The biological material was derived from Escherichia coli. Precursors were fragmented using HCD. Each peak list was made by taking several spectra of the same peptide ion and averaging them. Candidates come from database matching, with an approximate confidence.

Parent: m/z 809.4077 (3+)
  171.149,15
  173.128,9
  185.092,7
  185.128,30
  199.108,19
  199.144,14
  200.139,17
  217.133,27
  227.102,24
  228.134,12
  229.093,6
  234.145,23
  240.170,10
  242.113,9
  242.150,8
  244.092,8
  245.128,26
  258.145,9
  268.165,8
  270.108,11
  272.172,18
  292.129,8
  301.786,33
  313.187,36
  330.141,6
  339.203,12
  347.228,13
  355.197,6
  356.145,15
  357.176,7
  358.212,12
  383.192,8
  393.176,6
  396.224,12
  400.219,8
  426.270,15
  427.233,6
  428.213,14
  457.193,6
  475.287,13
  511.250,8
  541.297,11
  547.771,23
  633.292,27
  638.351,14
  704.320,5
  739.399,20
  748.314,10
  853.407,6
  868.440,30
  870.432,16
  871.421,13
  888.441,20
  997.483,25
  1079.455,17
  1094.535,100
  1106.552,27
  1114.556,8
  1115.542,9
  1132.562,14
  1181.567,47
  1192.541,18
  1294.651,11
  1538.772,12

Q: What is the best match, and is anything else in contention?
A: LASSSLNNTPFLSPEETYQLSK [very high, 99%]

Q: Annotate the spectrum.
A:
185.092  int. SP
185.128  b2
199.108  int. TP
200.139  int. LN-28
217.133  int. PF-28
227.102  int. PE
228.134  int. LN
229.093  int. NN
234.145  y2
242.150  int. QL
245.128  int. PF
292.129  int. YQ
330.141  int. NNT
347.228  y3
356.145  int. PEE
358.212  int. PFL
393.176  int. TYQ
428.213  b5-18
457.193  int. PEET
475.287  y4
541.297  b6-18
547.771  y9^2+
638.351  y5
739.399  y6
748.314  int. PEETYQ
868.440  y7
870.432  b9-18
871.421  b9-17
888.441  b9
997.483  y8
1094.535  y9
1114.556  b11-18
1115.542  b11-17
1132.562  b11
1181.567  y10
1294.651  y11
1538.772  y13

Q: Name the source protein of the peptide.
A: Probable zinc protease PqqL (pqqL, P31828), residues 411 to 432.